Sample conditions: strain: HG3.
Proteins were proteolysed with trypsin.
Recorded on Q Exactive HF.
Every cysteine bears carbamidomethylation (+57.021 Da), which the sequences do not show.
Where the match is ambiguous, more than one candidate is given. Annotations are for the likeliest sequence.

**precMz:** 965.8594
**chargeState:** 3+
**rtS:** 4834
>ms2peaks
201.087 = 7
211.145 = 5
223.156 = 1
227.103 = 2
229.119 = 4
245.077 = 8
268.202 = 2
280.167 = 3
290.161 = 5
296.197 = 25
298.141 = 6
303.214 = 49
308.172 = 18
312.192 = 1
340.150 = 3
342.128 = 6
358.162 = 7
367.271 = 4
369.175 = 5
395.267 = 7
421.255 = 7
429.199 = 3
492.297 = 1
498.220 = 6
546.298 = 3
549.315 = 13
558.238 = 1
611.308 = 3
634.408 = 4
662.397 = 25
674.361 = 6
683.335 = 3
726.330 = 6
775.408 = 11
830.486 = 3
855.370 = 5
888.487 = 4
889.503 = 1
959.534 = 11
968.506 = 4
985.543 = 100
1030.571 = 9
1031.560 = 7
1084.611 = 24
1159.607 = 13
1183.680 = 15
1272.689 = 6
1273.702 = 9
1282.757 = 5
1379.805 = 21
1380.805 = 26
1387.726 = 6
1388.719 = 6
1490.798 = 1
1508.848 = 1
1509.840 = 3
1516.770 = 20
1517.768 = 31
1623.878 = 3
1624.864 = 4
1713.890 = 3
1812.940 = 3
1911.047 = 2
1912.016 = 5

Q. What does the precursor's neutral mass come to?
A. 2894.556 Da, which is the difference m/z − 1.00728 multiplied by 3.

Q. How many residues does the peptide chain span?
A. It has 28 residues.

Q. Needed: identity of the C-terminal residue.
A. R (arginine).

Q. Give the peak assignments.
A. internal AE at 201.087 | internal LP at 211.145 | internal EP at 227.103 | internal LD at 229.119 | internal DE at 245.077 | b3-H2O at 290.161 | internal PVV at 296.197 | internal PAE at 298.141 | y2 at 303.214 | b3 at 308.172 | internal PIT at 312.192 | internal ELD-H2O at 340.150 | internal DEP at 342.128 | internal ELD at 358.162 | internal PAEA at 369.175 | internal PVVV at 395.267 | b4 at 421.255 | internal AELD at 429.199 | internal LHIQ at 492.297 | internal PAEAE at 498.220 | y5 at 546.298 | b5 at 549.315 | internal PAEAEL at 611.308 | a6 at 634.408 | b6 at 662.397 | y7 at 674.361 | y8 at 775.408 | b8 at 830.486 | y9 at 888.487 | b9 at 959.534 | y10-NH3 at 968.506 | y10 at 985.543 | b10 at 1030.571 | y11 at 1084.611 | b11 at 1159.607 | y12 at 1183.680 | b12 at 1272.689 | b12 iso1 at 1273.702 | y13 at 1282.757 | y14 at 1379.805 | y14 iso1 at 1380.805 | b13 at 1387.726 | b13 iso1 at 1388.719 | y15 at 1508.848 | b14 at 1516.770 | b14 iso1 at 1517.768 | y16 at 1623.878 | b18 at 1911.047

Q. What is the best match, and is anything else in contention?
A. GLHIQLPAEAELDEPVVVPITGAGADKR
Confidence in the match: high, 99%
Next best: nothing close

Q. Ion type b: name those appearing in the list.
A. b3, b4, b5, b6, b8, b9, b10, b11, b12, b13, b14 and b18.

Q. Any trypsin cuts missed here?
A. Missed cleavages: 1; C-terminal to K27.